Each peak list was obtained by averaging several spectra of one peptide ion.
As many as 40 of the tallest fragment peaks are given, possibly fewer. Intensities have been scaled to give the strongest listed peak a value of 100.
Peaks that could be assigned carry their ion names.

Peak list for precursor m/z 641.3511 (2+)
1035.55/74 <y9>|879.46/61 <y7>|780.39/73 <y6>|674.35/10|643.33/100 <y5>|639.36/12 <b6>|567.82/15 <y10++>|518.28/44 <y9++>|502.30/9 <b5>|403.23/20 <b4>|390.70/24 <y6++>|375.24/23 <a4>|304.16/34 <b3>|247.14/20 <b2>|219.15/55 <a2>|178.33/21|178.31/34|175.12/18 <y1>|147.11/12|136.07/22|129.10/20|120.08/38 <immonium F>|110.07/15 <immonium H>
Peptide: FVGVVHPELER
ID confidence: confident
Alternative assignments: none close
Modifications: none
Chemical formula: C59H92N16O16
Theoretical neutral mass: 1280.6877 Da
Intensity explained: 84%
Bonds covered: 7 of 10
Protein match: Phenylalanine--tRNA ligase beta subunit (pheT, P07395)
Residues: 661-671
Order not shown by the fragments: P7-E10

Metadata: Source organism: Escherichia coli. How were the ions fragmented? By HCD.